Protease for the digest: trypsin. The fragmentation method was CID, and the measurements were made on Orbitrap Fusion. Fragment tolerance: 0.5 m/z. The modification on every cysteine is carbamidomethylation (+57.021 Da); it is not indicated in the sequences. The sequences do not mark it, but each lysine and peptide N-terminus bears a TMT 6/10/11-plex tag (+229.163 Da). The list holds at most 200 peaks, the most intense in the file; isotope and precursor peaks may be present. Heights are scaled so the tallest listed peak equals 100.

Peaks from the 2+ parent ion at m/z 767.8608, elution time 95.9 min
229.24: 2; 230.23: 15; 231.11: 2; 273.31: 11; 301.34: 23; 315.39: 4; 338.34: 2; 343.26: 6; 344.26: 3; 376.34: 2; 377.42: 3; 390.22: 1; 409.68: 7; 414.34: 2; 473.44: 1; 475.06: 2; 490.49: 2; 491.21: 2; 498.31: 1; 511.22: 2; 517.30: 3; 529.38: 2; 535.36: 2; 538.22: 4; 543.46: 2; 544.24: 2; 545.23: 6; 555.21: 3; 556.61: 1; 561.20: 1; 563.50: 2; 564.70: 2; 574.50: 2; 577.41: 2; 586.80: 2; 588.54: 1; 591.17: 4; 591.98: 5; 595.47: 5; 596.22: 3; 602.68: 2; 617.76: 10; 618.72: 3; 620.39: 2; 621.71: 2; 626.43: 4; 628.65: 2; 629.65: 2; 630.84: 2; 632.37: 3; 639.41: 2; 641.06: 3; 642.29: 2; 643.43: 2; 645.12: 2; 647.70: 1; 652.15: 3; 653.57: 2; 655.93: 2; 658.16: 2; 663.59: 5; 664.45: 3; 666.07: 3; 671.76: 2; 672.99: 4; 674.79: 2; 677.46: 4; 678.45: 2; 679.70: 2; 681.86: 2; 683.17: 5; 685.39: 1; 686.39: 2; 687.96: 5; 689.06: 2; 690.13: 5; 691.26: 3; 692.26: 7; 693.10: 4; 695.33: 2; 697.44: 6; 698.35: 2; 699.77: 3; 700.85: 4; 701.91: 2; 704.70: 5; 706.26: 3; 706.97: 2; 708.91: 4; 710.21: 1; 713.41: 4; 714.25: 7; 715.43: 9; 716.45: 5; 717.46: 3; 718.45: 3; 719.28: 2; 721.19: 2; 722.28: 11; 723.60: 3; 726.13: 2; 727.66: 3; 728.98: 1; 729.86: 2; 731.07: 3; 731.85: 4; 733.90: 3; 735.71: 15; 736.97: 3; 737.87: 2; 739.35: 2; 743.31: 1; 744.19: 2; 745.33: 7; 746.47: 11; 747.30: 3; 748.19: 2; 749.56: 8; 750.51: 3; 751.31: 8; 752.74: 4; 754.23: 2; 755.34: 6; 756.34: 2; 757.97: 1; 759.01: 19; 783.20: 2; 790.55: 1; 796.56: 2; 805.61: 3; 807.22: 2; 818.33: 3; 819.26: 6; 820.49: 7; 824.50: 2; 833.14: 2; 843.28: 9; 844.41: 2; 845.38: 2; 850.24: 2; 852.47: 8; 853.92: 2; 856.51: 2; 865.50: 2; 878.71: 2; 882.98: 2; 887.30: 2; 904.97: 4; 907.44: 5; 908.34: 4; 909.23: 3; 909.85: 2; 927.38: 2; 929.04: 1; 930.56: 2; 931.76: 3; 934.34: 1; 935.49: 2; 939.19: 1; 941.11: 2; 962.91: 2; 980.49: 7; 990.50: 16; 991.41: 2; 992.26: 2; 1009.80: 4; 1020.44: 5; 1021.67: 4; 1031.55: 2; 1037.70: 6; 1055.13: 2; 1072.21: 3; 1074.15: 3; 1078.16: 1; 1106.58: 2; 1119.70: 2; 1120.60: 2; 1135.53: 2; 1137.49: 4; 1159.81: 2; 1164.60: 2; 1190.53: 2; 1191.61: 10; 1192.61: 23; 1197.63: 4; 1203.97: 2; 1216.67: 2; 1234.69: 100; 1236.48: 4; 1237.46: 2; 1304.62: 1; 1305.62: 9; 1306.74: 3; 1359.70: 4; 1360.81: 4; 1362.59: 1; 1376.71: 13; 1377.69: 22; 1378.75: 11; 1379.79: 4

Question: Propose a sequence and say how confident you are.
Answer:
1. APFFCGAGCYR: 99%

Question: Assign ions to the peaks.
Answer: a1 = 273.31 | b1 = 301.34 | a3 = 517.30 | y4 = 555.21 | y10²⁺ = 617.76 | p-H2O²⁺ = 759.01 | y7 = 843.28 | y7 13C = 844.41 | b5 = 852.47 | b7 = 980.49 | y8 = 990.50 | y8 13C = 991.41 | y9 = 1137.49 | b9 = 1197.63 | y10 = 1234.69

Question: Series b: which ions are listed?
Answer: b1, b5, b7 and b9.

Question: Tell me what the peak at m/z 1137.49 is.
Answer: The ion observed at m/z 1137.49 is y9. It represents the last 9 residues (FFCGAGCYR), charge 1+.

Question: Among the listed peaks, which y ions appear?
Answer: y4, y7, y8, y9 and y10.